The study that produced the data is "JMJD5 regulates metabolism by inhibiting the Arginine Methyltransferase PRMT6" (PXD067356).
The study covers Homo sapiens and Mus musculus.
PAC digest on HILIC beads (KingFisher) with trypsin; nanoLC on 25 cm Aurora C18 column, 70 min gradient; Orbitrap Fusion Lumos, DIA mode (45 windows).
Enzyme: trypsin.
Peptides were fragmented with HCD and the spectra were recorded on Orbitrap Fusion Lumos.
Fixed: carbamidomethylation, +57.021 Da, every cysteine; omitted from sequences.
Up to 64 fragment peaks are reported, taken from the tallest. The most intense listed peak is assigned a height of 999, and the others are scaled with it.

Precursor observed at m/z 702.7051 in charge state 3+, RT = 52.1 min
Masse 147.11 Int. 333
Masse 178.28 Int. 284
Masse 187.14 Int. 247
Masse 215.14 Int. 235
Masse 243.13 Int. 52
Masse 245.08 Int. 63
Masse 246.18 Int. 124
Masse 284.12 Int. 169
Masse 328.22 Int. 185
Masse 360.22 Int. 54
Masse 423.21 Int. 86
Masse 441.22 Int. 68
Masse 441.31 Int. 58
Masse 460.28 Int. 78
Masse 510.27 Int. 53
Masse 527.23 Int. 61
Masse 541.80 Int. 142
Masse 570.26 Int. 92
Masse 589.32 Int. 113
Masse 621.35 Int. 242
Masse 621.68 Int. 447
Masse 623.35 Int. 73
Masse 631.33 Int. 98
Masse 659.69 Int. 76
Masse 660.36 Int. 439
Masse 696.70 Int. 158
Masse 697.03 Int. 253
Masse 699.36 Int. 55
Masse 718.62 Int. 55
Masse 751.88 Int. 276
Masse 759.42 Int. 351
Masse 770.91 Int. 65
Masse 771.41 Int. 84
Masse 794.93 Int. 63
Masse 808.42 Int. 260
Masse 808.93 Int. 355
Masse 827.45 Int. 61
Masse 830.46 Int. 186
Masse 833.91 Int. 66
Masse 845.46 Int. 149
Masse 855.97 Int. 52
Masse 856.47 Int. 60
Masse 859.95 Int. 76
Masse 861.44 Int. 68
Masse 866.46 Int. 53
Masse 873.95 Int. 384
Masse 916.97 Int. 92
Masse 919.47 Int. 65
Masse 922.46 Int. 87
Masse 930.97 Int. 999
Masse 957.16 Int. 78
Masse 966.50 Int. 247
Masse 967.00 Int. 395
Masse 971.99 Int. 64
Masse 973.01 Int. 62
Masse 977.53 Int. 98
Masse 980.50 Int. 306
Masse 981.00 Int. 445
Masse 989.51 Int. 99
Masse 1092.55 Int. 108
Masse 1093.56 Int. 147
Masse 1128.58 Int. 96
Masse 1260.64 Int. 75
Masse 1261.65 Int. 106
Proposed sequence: EDLARLLRDYQELMNVK (prob. 0.98)
Monoisotopic mass: 2105.0939 Da
Bond coverage: 8 of 16
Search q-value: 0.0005
Protein: Keratin, type II cytoskeletal 2 epidermal (KRT2, P35908)
Taxon: Homo sapiens
Order not shown by the fragments: L3-D9, Y10-E12
Peaks accounted for:
y1 147.11
y2 246.18
y3 360.22
y15(3+) 621.35
y16(3+) 659.69
b2 245.08
b9(2+) 541.80
b12(2+) 751.88
b13(2+) 808.42
b14(2+) 873.95
b15(2+) 930.97
b16(2+) 980.50
y14-17(2+) 866.46
b15-17(2+) 922.46
b16-17(2+) 971.99
precursor-18(3+) 696.70
precursor-17(3+) 697.03
y15(3+)+i 621.68
b13(2+)+i 808.93
b16(2+)+i 981.00
Apparently also in the isolation window: TILLSTTDPADFAVAEALEK/3 at m/z 702.37, with b2 215.14, b3 328.22, b4 441.31, y4 460.28, y5 589.32, y6 660.36, y7 759.42, y8 830.46, b8 845.46, y9 977.53, y10 1092.55, b11 1128.58, y12 1260.64